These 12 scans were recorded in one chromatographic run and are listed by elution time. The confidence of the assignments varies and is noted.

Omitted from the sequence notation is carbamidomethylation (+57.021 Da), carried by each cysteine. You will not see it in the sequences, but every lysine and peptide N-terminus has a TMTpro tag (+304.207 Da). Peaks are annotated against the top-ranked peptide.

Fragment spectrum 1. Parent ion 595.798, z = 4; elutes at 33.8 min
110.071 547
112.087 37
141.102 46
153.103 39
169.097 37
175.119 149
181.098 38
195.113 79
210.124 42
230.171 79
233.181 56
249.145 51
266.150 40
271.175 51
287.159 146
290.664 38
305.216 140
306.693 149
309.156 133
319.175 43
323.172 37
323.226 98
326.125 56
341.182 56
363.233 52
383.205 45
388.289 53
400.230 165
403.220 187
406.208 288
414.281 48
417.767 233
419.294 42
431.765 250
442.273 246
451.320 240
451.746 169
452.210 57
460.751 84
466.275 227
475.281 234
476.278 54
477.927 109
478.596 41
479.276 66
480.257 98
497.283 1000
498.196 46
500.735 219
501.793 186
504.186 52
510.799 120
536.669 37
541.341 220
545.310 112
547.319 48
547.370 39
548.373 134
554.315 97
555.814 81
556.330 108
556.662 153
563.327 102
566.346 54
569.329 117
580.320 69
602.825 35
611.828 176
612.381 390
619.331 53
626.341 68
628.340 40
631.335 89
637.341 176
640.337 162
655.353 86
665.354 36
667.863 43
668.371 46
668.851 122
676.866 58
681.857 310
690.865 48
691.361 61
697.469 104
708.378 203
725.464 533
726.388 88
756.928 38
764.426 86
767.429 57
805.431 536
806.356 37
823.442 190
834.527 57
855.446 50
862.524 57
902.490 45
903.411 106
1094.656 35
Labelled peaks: [(175.119, "y1"), (400.230, "y4"), (497.283, "y5"), (249.145, "y5(2+)"), (806.356, "y8"), (903.411, "y9"), (452.210, "y9(2+)"), (500.735, "y10(2+)"), (442.273, "b1"), (541.341, "b2"), (271.175, "b2(2+)"), (612.381, "b3"), (306.693, "b3(2+)"), (725.464, "b4"), (363.233, "b4(2+)"), (862.524, "b5"), (431.765, "b5(2+)"), (475.281, "b6(2+)"), (510.799, "b7(2+)"), (554.315, "b8(2+)"), (611.828, "b9(2+)"), (640.337, "b10(2+)"), (690.865, "b11(2+)"), (823.442, "b14(2+)"), (383.205, "y4-17"), (480.257, "y5-17"), (580.320, "y6-98"), (290.664, "y6-98(2+)"), (637.341, "y7-98"), (319.175, "y7-98(2+)"), (708.378, "y8-98"), (805.431, "y9-98"), (403.220, "y9-98(2+)"), (902.490, "y10-98"), (451.746, "y10-98(2+)"), (466.275, "b6-18(2+)"), (501.793, "b7-18(2+)"), (545.310, "b8-18(2+)"), (602.825, "b9-18(2+)"), (631.335, "b10-18(2+)"), (681.857, "b11-18(2+)"), (414.281, "a1"), (697.469, "a4"), (834.527, "a5"), (141.102, "int(PA-28)"), (169.097, "int(PA)"), (195.113, "int(PP)"), (266.150, "int(PPA)"), (323.172, "int(PPAG)"), (504.186, "int(PPAGT[+79.9663])"), (110.071, "H immonium"), (112.087, "R-17 immonium"), (305.216, "whole tag"), (691.361, "b11(2+)+i")]
Candidates: {"HVALHSASN[+0.9840]GTPPAGT[+79.9663]PPGAR": 0.90}
Monoisotopic mass: 2379.1657 Da | Bonds covered: 17 of 20

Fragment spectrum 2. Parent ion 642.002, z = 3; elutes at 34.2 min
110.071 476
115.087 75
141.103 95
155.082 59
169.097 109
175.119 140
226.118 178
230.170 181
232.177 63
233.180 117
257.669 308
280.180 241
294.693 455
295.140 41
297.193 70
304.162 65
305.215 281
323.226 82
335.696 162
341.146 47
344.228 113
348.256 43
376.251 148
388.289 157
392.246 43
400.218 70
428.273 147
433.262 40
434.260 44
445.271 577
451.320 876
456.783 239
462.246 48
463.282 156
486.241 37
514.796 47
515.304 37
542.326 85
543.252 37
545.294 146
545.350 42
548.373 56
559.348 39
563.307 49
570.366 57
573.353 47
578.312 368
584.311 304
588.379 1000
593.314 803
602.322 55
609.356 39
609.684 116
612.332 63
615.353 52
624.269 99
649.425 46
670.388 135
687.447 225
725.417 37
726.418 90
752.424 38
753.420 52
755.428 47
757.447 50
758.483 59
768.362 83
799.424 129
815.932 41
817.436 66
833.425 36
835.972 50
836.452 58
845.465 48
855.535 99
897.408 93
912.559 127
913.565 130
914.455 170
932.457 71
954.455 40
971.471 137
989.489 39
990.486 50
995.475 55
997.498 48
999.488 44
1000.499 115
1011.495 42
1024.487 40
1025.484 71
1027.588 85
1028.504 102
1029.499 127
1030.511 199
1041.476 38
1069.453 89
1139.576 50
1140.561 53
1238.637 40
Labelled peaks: [(451.320, "y1"), (588.379, "y2"), (294.693, "y2(2+)"), (687.447, "y3"), (344.228, "y3(2+)"), (758.483, "y4"), (855.535, "y5"), (428.273, "y5(2+)"), (912.559, "y6"), (456.783, "y6(2+)"), (1027.588, "y7"), (376.251, "b1"), (543.252, "b2"), (768.362, "b4"), (897.408, "b5"), (1069.453, "b7"), (570.366, "y2-18"), (445.271, "b2-98"), (542.326, "b3-98"), (670.388, "b4-98"), (799.424, "b5-98"), (914.455, "b6-98"), (971.471, "b7-98"), (1139.576, "b9-98"), (1238.637, "b10-98"), (348.256, "a1"), (141.103, "int(PA-28)"), (155.082, "int(GP)"), (169.097, "int(PA)"), (226.118, "int(PQ)"), (341.146, "int(N[+0.9840]GPA)"), (110.071, "H immonium"), (305.215, "whole tag"), (913.565, "y6+i")]
Candidates: {"AS[+79.9663]PQEN[+0.9840]GPAVHK": 0.90}
Monoisotopic mass: 1922.9748 Da | Bonds covered: 10 of 11

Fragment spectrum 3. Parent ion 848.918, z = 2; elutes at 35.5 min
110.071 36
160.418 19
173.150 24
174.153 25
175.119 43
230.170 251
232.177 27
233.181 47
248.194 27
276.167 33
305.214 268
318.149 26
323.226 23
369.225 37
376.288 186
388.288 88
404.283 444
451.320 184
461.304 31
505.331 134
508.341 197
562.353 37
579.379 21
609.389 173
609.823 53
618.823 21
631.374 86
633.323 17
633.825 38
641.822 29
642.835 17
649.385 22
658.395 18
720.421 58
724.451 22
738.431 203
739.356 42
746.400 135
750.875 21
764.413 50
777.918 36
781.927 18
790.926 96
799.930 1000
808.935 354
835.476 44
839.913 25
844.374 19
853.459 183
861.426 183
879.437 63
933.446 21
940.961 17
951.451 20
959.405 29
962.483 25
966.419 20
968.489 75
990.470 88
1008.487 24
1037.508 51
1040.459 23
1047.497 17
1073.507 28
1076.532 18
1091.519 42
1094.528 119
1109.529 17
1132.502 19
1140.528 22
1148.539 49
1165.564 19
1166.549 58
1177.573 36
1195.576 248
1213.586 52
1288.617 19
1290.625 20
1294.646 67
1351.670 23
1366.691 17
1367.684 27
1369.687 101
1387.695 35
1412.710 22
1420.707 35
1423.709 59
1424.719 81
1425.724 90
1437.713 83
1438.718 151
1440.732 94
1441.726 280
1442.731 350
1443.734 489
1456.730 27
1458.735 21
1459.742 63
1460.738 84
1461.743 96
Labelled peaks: [(451.320, "y1"), (508.341, "y2"), (609.389, "y3"), (738.431, "y4"), (853.459, "y5"), (968.489, "y6"), (404.283, "b1"), (505.331, "b2"), (562.353, "b3"), (844.374, "b5"), (959.405, "b6"), (720.421, "y4-18"), (951.451, "y6-17"), (1037.508, "y7-98"), (1094.528, "y8-98"), (1195.576, "y9-98"), (631.374, "b4-98"), (746.400, "b5-98"), (861.426, "b6-98"), (990.470, "b7-98"), (1091.519, "b8-98"), (1148.539, "b9-98"), (376.288, "a1"), (799.930, "prec-98(2+)"), (839.913, "prec-18(2+)"), (305.214, "whole tag")]
Candidates: {"VTGS[+79.9663]DDETGK": 0.99}
Monoisotopic mass: 1695.8214 Da | Bonds covered: 9 of 9 | Termini: one end was not made by the enzyme

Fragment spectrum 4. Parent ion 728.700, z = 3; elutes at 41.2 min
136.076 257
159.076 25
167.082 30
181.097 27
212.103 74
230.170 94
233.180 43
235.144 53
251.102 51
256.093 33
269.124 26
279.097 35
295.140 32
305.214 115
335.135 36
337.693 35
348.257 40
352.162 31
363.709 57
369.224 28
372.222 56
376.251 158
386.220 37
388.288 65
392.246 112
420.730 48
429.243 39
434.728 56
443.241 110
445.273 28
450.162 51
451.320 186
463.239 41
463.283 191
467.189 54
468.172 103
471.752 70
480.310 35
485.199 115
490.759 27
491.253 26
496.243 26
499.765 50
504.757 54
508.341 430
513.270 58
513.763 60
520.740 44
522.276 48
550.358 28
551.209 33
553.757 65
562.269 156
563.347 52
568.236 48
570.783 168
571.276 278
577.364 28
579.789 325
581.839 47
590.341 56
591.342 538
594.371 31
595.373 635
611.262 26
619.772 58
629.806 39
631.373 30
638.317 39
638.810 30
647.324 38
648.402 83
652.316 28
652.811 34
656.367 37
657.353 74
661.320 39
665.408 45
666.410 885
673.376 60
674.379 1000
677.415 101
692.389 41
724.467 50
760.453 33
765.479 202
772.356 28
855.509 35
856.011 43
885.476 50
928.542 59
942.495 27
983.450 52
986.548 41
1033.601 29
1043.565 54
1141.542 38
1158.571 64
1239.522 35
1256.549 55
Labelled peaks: [(451.320, "y1"), (508.341, "y2"), (595.373, "y3"), (666.410, "y4"), (765.479, "y5"), (928.542, "y6"), (1043.565, "y7"), (392.246, "b1"), (463.283, "b2"), (591.342, "b3"), (772.356, "b4"), (983.450, "b6"), (1256.549, "b9"), (577.364, "y3-18"), (648.402, "y4-18"), (445.273, "b2-18"), (674.379, "b4-98"), (885.476, "b6-98"), (942.495, "b7-98"), (1158.571, "b9-98"), (1239.522, "b9-17"), (563.347, "a3"), (159.076, "int(GT)"), (212.103, "int(PN)"), (251.102, "int(DY-28)"), (269.124, "int(PNG)"), (279.097, "int(DY)"), (485.199, "int(PNGTD)"), (136.076, "Y immonium"), (305.214, "whole tag")]
Candidates: {"SAQT[+79.9663]PNGTDYVASGK": 0.99}
Monoisotopic mass: 2183.0757 Da | Bonds covered: 12 of 14 | Termini: one end was not made by the enzyme

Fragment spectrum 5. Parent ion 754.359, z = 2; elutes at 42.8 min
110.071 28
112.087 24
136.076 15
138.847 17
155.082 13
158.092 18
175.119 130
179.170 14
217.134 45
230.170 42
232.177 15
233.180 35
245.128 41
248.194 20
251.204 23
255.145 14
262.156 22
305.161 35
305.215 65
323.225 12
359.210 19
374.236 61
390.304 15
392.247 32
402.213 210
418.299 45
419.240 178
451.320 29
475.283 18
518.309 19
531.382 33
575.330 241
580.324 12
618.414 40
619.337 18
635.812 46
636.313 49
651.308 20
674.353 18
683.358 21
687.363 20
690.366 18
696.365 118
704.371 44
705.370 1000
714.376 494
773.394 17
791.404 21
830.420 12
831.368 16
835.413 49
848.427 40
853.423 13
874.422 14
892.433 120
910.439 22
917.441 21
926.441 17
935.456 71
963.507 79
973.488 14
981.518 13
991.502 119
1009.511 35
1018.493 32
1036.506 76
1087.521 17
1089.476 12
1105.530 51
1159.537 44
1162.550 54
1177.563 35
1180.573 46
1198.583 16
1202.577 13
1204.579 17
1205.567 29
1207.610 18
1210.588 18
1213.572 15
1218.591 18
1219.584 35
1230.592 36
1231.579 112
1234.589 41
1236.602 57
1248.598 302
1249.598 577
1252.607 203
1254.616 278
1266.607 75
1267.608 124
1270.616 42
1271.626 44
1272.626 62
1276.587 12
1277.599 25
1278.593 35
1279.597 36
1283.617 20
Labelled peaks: [(175.119, "y1"), (419.240, "y3"), (518.309, "y4"), (575.330, "y5"), (704.371, "y6"), (791.404, "y7"), (848.427, "y8"), (935.456, "y9"), (1036.506, "y10"), (1089.476, "b8"), (158.092, "y1-17"), (305.161, "y2-17"), (402.213, "y3-17"), (773.394, "y7-18"), (830.420, "y8-18"), (917.441, "y9-18"), (1018.493, "y10-18"), (475.283, "b2-98"), (619.337, "b4-98"), (835.413, "b6-98"), (892.433, "b7-98"), (991.502, "b8-98"), (705.370, "prec-98(2+)"), (112.087, "R-17 immonium"), (305.215, "whole tag")]
Candidates: {"S[+79.9663]TSGSEGVPFR": 0.80, "ST[+79.9663]SGSEGVPFR": 0.15}
The peaks do not settle the modification site.

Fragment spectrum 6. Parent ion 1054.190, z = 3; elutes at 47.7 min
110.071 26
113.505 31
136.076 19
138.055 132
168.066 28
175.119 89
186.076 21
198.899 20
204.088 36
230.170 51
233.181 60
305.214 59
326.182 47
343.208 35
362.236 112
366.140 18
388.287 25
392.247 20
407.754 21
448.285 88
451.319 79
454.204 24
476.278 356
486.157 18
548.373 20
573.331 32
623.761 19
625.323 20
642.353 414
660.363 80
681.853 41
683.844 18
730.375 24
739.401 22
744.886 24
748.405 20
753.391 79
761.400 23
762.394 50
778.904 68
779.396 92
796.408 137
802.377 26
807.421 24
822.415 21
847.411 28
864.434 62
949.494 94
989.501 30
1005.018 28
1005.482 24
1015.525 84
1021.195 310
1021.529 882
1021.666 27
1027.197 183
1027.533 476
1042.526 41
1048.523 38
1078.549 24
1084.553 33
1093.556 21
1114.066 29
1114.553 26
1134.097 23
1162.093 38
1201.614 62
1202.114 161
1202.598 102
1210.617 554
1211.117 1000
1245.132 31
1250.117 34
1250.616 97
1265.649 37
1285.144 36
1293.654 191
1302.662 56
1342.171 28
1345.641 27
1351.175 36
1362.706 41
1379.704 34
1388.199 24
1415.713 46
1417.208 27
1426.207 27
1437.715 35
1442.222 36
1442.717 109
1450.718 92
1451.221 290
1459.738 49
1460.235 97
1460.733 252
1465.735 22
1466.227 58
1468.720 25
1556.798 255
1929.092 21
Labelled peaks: [(175.119, "y1"), (343.208, "y3"), (796.408, "y10"), (1265.649, "y14"), (1362.706, "y15"), (681.853, "y15(2+)"), (1459.738, "y16"), (730.375, "y16(2+)"), (1556.798, "y17"), (778.904, "y17(2+)"), (949.494, "y20(2+)"), (1042.526, "y22(2+)"), (1162.093, "y25(2+)"), (1210.617, "y26(2+)"), (362.236, "b1"), (476.278, "b2"), (573.331, "b3"), (1005.482, "b7"), (802.377, "b13(2+)"), (326.182, "y3-17"), (1442.717, "y16-17"), (1005.018, "y21-18(2+)"), (1201.614, "y26-18(2+)"), (1202.114, "y26-17(2+)"), (1245.132, "y27-98(2+)"), (1293.654, "y28-98(2+)"), (642.353, "b4-98"), (739.401, "b5-98"), (753.391, "b13-98(2+)"), (1250.616, "b22-18(2+)"), (448.285, "a2"), (1021.195, "prec-98(3+)"), (305.214, "whole tag"), (1021.529, "prec-98(3+)+i"), (1211.117, "y26(2+)+i"), (1460.733, "y16+i")]
Candidates: {"GNPS[+79.9663]PPAAGEGQRPPPPLCVPGGGGGAPAR with an M+1 precursor": 0.99}
Monoisotopic mass: 3158.5406 Da | Bonds covered: 15 of 29

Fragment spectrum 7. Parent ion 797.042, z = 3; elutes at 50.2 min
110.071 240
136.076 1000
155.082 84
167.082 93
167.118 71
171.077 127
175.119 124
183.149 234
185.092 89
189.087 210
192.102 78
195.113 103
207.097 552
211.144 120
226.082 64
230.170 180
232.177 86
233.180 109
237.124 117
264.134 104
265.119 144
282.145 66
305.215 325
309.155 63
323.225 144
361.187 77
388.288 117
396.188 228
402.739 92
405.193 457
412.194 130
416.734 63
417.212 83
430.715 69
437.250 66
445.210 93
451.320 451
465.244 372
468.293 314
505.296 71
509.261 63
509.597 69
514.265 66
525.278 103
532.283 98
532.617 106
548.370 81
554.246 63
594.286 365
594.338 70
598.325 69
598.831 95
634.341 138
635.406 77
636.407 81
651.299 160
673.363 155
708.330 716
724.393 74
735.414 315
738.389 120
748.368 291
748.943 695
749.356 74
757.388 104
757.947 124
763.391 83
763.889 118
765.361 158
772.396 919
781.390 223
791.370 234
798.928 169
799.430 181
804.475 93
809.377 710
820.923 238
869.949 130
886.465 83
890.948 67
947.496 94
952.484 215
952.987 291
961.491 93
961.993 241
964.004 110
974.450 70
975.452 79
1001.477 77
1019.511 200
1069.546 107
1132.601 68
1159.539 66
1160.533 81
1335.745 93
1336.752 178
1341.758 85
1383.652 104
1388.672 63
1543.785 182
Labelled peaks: [(207.097, "y2"), (554.246, "y5"), (651.299, "y6"), (465.244, "b1"), (594.286, "b2"), (708.330, "b3"), (809.377, "b4"), (1019.511, "b6"), (1132.601, "b7"), (673.363, "b9(2+)"), (189.087, "y2-18"), (1159.539, "y11-98"), (1543.785, "b11-98"), (772.396, "b11-98(2+)"), (820.923, "b12-98(2+)"), (961.491, "b15-98(2+)"), (1001.477, "b15-18(2+)"), (437.250, "a1"), (791.370, "prec-17(3+)"), (264.134, "int(PPS-18)"), (282.145, "int(PPS)"), (445.210, "int(PPSY)"), (136.076, "Y immonium"), (305.215, "whole tag"), (1160.533, "y11-98+i")]
Candidates: {"CENTPLIGRES[+79.9663]PPPSYTS": 0.99}
Monoisotopic mass: 2388.0993 Da | Bonds covered: 10 of 17 | Termini: one end was not made by the enzyme

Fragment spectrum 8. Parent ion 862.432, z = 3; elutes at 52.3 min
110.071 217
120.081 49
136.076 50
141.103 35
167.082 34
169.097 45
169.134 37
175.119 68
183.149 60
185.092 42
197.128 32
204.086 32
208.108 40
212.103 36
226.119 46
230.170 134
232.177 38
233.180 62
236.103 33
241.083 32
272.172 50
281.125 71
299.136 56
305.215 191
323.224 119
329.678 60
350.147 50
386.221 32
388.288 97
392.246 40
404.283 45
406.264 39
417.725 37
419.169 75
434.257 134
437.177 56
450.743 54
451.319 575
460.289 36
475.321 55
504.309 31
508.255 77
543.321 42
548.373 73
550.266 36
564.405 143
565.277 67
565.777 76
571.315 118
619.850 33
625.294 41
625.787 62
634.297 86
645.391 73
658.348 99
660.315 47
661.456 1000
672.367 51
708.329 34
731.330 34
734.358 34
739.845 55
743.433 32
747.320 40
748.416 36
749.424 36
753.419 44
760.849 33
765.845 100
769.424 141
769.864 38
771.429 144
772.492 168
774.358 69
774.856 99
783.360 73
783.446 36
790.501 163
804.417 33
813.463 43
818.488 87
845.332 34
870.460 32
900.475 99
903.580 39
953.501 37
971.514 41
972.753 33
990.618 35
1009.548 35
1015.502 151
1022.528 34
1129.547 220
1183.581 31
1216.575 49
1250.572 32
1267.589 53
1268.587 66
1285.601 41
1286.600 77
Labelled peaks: [(451.319, "y1"), (564.405, "y2"), (661.456, "y3"), (790.501, "y4"), (903.580, "y5"), (990.618, "y6"), (434.257, "b1"), (571.315, "b2"), (658.348, "b3"), (329.678, "b3(2+)"), (771.429, "b4"), (386.221, "b4(2+)"), (900.475, "b5"), (450.743, "b5(2+)"), (1015.502, "b6"), (508.255, "b6(2+)"), (1129.547, "b7"), (565.277, "b7(2+)"), (1216.575, "b8"), (772.492, "y4-18"), (753.419, "b4-18"), (1285.601, "b9-98"), (406.264, "a1"), (543.321, "a2"), (743.433, "a4"), (212.103, "int(PN)"), (281.125, "int(PNS-18)"), (299.136, "int(PNS)"), (110.071, "H immonium"), (305.215, "whole tag"), (565.777, "b7(2+)+i"), (1286.600, "b9-98+i")]
Candidates: {"EHSLEDNSS[+79.9663]PNSLEPLK with an M+1 precursor": 0.95}
Monoisotopic mass: 2583.2715 Da | Bonds covered: 14 of 16

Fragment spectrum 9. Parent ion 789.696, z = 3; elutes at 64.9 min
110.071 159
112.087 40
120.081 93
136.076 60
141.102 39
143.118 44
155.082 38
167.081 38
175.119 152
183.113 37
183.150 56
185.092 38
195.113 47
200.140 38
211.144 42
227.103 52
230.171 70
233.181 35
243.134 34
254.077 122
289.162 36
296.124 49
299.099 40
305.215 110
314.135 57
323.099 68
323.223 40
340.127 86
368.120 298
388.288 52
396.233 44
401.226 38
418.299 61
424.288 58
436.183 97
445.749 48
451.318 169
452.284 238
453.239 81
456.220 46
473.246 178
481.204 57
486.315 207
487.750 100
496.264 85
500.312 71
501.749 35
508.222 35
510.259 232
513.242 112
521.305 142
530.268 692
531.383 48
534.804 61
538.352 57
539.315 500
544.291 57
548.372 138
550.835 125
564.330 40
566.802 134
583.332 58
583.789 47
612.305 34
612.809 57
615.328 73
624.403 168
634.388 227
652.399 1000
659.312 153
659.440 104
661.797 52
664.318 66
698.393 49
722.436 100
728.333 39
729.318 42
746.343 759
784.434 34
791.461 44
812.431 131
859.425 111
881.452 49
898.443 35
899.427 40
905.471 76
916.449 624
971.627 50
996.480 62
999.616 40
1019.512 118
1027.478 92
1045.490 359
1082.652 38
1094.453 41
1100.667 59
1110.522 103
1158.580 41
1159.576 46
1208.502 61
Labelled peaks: [(175.119, "y1"), (289.162, "y2"), (473.246, "y4"), (530.268, "y5"), (659.312, "y6"), (746.343, "y7"), (859.425, "y8"), (916.449, "y9"), (1045.490, "y10"), (1158.580, "y11"), (452.284, "b1"), (539.315, "b2"), (652.399, "b3"), (812.431, "b4"), (1094.453, "b6"), (1208.502, "b7"), (456.220, "y4-17"), (513.242, "y5-17"), (728.333, "y7-18"), (729.318, "y7-17"), (898.443, "y9-18"), (899.427, "y9-17"), (1027.478, "y10-18"), (521.305, "b2-18"), (634.388, "b3-18"), (881.452, "b5-98"), (996.480, "b6-98"), (1110.522, "b7-98"), (424.288, "a1"), (624.403, "a3"), (784.434, "a4"), (155.082, "int(GP)"), (167.081, "int(PS-18)"), (185.092, "int(PS)"), (243.134, "int(LE)"), (112.087, "R-17 immonium"), (120.081, "F immonium"), (305.215, "whole tag"), (1159.576, "y11+i")]
Candidates: {"FSLCS[+79.9663]DNLEGISEGPSNR with an M+1 precursor": 0.99}
Monoisotopic mass: 2365.0582 Da | Bonds covered: 15 of 17

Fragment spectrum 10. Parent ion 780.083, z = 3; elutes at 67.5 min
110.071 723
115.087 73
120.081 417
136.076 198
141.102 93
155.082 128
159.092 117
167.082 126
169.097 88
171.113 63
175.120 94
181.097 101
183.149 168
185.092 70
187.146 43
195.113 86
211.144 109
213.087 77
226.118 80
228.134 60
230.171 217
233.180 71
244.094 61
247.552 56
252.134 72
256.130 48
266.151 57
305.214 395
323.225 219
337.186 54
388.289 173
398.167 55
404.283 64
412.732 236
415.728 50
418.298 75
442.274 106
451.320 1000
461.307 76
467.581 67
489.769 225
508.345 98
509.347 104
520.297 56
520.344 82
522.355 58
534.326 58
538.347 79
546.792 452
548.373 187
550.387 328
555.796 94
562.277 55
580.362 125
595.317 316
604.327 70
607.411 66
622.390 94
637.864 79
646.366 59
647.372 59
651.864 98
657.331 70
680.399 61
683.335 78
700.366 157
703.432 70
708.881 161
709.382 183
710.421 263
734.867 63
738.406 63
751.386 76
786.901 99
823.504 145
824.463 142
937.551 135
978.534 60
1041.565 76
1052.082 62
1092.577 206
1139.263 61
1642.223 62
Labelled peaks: [(451.320, "y1"), (550.387, "y2"), (710.421, "y3"), (823.504, "y4"), (937.551, "y5"), (824.463, "b4"), (412.732, "b4(2+)"), (978.534, "b6-98"), (489.769, "b6-98(2+)"), (1092.577, "b7-98"), (546.792, "b7-98(2+)"), (595.317, "b8-98(2+)"), (651.864, "b9-98(2+)"), (708.881, "b10-98(2+)"), (120.081, "F immonium"), (305.214, "whole tag"), (709.382, "b10-98(2+)+i")]
Candidates: {"RTFDAT[+79.9663]NPLNLCVK with an M+1 precursor": 0.99}
Monoisotopic mass: 2336.2209 Da | Bonds covered: 6 of 13

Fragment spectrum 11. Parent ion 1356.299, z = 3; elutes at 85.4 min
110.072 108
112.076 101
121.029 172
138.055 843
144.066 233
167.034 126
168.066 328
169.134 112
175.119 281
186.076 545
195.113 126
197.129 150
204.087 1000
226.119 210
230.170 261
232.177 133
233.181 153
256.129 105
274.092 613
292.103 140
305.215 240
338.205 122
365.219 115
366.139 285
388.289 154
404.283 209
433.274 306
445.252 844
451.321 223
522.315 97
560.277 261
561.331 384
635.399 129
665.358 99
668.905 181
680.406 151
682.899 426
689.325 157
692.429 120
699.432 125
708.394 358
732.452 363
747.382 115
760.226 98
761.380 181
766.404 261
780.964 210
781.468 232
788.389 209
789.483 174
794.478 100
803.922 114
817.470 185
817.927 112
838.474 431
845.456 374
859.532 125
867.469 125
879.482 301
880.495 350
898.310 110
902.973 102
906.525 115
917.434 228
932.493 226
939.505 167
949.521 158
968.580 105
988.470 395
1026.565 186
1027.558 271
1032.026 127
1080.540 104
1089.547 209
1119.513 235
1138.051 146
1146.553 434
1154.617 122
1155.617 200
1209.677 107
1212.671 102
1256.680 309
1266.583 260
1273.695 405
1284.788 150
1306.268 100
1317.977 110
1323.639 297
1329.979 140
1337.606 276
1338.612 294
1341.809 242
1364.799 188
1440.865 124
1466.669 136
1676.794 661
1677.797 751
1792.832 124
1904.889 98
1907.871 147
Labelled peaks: [(175.119, "y1"), (445.252, "y4"), (560.277, "y5"), (689.325, "y6"), (788.389, "y7"), (917.434, "y8"), (988.470, "y9"), (1119.513, "y10"), (1266.583, "y11"), (1337.606, "y12"), (1466.669, "y13"), (1676.794, "y15"), (433.274, "b1"), (561.331, "b2"), (708.394, "b3"), (845.456, "b4"), (932.493, "b5"), (1364.799, "b6"), (682.899, "b6(2+)"), (780.964, "b8(2+)"), (838.474, "b9(2+)"), (939.505, "b11(2+)"), (1146.553, "b15-98(2+)"), (680.406, "a3"), (817.470, "a4"), (110.072, "H immonium"), (305.215, "whole tag"), (781.468, "b8(2+)+i"), (1338.612, "y12+i"), (1677.797, "y15+i")]
Candidates: {"QQFHSKPVDSDS[+79.9663]DDDPLEAFMAEVEDQAAR with an M+1 precursor": 0.90, "QQFHSKPVDS[+79.9663]DSDDDPLEAFMAEVEDQAAR with an M+1 precursor": 0.05}
The peaks do not settle the modification site.
Monoisotopic mass: 4064.8596 Da | Bonds covered: 21 of 29

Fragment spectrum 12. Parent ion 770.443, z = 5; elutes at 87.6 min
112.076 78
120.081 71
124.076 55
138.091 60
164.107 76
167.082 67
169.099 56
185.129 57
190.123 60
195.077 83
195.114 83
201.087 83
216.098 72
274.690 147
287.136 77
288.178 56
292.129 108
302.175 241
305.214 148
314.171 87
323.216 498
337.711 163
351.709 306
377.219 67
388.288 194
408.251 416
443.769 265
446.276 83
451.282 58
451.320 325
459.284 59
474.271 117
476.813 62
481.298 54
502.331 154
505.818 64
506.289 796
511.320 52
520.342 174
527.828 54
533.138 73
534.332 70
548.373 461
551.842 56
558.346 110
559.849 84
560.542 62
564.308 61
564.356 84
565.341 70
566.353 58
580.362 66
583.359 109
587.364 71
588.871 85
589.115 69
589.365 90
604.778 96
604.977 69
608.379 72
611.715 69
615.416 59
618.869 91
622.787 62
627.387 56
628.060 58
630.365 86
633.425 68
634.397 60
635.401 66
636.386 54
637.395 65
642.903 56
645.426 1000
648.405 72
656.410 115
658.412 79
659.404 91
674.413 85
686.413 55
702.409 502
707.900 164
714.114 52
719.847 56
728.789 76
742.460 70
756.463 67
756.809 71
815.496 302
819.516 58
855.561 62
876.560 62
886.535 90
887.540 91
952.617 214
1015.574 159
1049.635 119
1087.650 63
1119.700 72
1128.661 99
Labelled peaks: [(451.320, "y1"), (548.373, "y2"), (274.690, "y2(2+)"), (645.426, "y3"), (323.216, "y3(2+)"), (855.561, "y5"), (952.617, "y6"), (476.813, "y6(2+)"), (506.289, "b2"), (702.409, "b4"), (815.496, "b5"), (886.535, "b6"), (1015.574, "b7"), (1128.661, "b8"), (511.320, "y7-98(2+)"), (559.849, "y8-98(2+)"), (819.516, "y10-98(2+)"), (674.413, "a4"), (287.136, "int(SQA)"), (314.171, "int(IAE)"), (615.416, "int(LSK-18)"), (633.425, "int(LSK)"), (305.214, "whole tag"), (887.540, "b6+i")]
Candidates: {"SNPVIAELSQAINSGTLLSKPS[+79.9663]PPLPPK": 0.98}
Monoisotopic mass: 3847.1682 Da | Bonds covered: 11 of 27 | Termini: one end was not made by the enzyme

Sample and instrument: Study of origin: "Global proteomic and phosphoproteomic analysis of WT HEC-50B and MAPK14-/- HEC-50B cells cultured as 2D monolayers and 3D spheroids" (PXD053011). The biological material was derived from Homo sapiens. Experimental condition: strain: HEC-50B; material: cells; time: 12 days culture; extract: phosphopeptides (Fe-NTA enrichment); mixed conditions: wild type and MAPK14 knockout, 2D monolayer and 3D spheroid; fraction: 2. Digestion protease: trypsin. Spectra were acquired by HCD fragmentation; the instrument was Orbitrap Exploris 480.